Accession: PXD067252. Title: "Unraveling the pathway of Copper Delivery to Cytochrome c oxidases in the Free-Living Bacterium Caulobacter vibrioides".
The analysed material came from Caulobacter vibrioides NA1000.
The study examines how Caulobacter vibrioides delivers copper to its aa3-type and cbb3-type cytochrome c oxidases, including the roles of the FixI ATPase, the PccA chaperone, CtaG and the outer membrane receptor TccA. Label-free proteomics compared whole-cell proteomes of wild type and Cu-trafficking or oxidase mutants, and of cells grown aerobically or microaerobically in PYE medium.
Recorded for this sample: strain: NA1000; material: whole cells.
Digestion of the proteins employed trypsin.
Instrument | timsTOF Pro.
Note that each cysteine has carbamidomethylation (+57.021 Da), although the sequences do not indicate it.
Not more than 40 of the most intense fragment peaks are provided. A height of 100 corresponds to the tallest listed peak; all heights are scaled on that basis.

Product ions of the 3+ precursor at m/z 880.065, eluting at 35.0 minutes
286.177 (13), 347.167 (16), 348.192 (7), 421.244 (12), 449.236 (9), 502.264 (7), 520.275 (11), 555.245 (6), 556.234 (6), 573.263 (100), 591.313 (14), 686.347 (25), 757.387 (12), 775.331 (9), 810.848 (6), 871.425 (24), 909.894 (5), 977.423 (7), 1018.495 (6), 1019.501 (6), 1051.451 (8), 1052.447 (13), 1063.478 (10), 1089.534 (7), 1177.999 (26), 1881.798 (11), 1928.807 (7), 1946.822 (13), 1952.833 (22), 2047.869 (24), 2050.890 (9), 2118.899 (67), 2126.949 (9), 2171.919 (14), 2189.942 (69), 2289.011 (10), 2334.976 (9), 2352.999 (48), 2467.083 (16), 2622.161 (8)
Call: TALYAATEEM[Oxidation]HDEAAFNALPEGDR
Confidence in the match: confident
Also possible: none
Mods: oxidation on M10
Formula: C112H168N30O42S
Bond coverage: 12 of 23
Species: Caulobacter vibrioides
Neutral mass: 2637.173 Da
Order not shown by the fragments: T1-L3, E8-A14, P20-E21, G22-R24
Fragment assignments: b3 = 286.177, y3 = 347.167, int. ALY = 348.192, a4 = 421.244, b4 = 449.236, b5-H2O = 502.264, b5 = 520.275, y5-NH3 = 556.234, y5 = 573.263, b6 = 591.313, y6 = 686.347, y7 = 757.387, b14²⁺ = 775.331, b15²⁺ = 810.848, y8 = 871.425, y9 = 1018.495, y9+i = 1019.501, y19-NH3²⁺ = 1051.451, y10 = 1089.534, b17 = 1881.798, y17-H2O = 1928.807, y17 = 1946.822, b18 = 1952.833, y18 = 2047.869, y19 = 2118.899, y20-H2O = 2171.919, y20 = 2189.942, y21-CH4SO = 2289.011, y21-H2O = 2334.976, y21 = 2352.999